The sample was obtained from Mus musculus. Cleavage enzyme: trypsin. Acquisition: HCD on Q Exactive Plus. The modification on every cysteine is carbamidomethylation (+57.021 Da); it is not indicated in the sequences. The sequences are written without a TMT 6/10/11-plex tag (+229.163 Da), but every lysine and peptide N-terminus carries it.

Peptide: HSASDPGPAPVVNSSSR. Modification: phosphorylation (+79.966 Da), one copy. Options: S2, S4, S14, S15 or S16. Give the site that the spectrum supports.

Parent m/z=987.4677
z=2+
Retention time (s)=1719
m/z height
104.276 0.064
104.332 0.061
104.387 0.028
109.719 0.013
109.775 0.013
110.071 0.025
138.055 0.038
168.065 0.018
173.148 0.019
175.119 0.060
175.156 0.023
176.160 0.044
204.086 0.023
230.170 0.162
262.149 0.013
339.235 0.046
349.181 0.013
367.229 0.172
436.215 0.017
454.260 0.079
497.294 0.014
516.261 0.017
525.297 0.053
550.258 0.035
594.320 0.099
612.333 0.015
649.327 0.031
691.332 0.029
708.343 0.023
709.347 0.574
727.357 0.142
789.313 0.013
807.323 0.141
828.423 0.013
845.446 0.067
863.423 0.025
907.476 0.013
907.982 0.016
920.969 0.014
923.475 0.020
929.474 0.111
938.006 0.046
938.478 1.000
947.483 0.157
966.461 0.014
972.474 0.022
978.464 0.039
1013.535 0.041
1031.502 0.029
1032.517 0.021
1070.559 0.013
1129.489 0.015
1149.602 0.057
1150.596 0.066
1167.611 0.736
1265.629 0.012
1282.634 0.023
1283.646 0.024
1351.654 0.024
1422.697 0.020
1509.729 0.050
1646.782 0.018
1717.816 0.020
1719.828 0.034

Localization to S4 is in line with b2 at 454.260 and b3 at 525.297; localization to S2 is not. ion(s): b5 at 807.323, y8 at 845.446 and y12 at 1167.611 | fits: S4 | does not fit: S14. The ion evidence from b5 at 807.323, y8 at 845.446 and y12 at 1167.611 matches a modified S4 and not a modification on S15. The location is S4: HSAS(+79.97)DPGPAPVVNSSSR.

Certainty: 0.99
Fragment matches:
- 175.119: y1 +R
- 262.149: y2 +S
- 349.181: y3 +S
- 436.215: y4 +S
- 550.258: y5 +N
- 649.327: y6 +V
- 845.446: y8 +PV
- 1013.535: y10 +PA
- 1070.559: y11 +G
- 1167.611: y12 +P
- 1282.634: y13 +D
- 367.229: b1 +H
- 454.260: b2 +S
- 525.297: b3 +A
- 807.323: b5 +S(+79.97)D
- 1129.489: b9
- 828.423: y8-NH3
- 1149.602: y12-H2O
- 1351.654: y14-H3PO4
- 1422.697: y15-H3PO4
- 1509.729: y16-H3PO4
- 594.320: b4-H3PO4
- 709.347: b5-H3PO4
- 789.313: b5-H2O
- 863.423: b7-H3PO4
- 1031.502: b9-H3PO4
- 516.261: b9-H3PO4++
- 339.235: a1
- 938.478: prec-H3PO4++
- 978.464: prec-H2O++
- 110.071: Imm-H
- 230.170: whole tag
- 1150.596: y12-H2O iso1
- 1283.646: y13 iso1